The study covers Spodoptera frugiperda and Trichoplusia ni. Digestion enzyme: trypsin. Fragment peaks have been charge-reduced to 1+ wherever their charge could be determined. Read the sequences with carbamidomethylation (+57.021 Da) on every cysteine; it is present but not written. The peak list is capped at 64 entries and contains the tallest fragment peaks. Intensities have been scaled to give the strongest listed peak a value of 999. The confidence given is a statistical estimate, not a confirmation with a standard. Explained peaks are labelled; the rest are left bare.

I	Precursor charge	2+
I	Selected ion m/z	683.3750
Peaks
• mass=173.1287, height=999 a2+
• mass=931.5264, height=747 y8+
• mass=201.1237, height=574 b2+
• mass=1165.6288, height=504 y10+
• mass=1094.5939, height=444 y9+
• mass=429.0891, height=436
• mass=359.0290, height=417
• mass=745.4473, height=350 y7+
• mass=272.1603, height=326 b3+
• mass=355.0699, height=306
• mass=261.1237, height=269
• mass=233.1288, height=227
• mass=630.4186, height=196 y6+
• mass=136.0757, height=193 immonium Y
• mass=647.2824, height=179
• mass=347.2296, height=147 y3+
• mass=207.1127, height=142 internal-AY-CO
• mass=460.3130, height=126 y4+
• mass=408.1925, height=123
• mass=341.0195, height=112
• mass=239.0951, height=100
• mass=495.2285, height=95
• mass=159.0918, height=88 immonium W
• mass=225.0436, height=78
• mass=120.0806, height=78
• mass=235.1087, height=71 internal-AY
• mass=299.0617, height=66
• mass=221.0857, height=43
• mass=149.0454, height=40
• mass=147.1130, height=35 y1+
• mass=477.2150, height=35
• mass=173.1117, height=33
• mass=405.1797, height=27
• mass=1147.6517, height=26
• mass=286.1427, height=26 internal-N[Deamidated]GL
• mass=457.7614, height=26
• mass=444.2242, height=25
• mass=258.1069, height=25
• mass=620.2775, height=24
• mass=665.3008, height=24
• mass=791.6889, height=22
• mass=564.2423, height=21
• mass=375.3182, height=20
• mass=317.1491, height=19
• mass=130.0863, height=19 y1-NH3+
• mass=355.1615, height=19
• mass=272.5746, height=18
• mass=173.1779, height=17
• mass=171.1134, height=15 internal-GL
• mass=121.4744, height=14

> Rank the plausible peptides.
SIAYWN[Deamidated]GLLSLK
Probability: 99%

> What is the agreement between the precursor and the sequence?
Compared with the calculated m/z (683.3743), the error amounts to +1.1 ppm.

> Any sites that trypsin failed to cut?
No site was missed.

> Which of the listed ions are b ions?
b2 and b3.

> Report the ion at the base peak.
At m/z 173.1287 the ion is a2+, which denotes the first 2 residues (SI), charge 1+, minus CO.